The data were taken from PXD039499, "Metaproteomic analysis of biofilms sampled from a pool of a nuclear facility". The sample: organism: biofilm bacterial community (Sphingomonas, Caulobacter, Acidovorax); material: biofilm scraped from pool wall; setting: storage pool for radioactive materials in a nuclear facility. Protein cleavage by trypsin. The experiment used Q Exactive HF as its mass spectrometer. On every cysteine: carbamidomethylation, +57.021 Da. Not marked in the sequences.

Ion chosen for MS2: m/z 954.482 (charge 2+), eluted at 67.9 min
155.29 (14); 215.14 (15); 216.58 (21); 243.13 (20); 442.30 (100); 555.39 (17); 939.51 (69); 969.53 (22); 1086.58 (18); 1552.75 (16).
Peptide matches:
1. ELLSSYEFPGDDIPVVK, 0.90
PTMs: none | Calculated monoisotopic mass: 1906.9564 Da | Cleavages seen: 6 of 16 | Precursor neutral mass: 1906.949 Da | Stretches of unproven order: E1-L2, S4-E7, P9-D12, P14-K17
Annotation: 442.30 (y4); 555.39 (y5); 939.51 (y9); 1086.58 (y10); 1552.75 (y14); 243.13 (b2); 215.14 (a2)